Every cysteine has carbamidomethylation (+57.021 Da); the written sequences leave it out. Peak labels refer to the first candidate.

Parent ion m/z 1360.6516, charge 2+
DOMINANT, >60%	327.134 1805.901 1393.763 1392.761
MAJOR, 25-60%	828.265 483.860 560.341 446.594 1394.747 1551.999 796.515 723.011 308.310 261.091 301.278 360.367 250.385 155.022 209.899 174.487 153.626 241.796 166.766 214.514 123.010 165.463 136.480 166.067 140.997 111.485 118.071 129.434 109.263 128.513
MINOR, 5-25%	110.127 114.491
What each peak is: 327.134 [b(2)] | 1805.901 [y(16)] | 1393.763 [y(12) M+1] | 1392.761 [y(12)] | 560.341 [y(5)]
Likeliest peptide: YYMESIQPDSNPTCLVVYALTQK, 60%
Precursor neutral mass: 2719.289 Da

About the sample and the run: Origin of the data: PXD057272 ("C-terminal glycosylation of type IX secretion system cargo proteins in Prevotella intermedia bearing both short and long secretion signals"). The sample was taken from Prevotella intermedia ATCC 25611 = DSM 20706. Sample details: strain: ATCC 25611; medium: brain-heart infusion and tryptic soy broth with hemin, vitamin K and cysteine; time: 24 h growth. Proteins were digested with trypsin. MS/MS acquired on Orbitrap Fusion Lumos.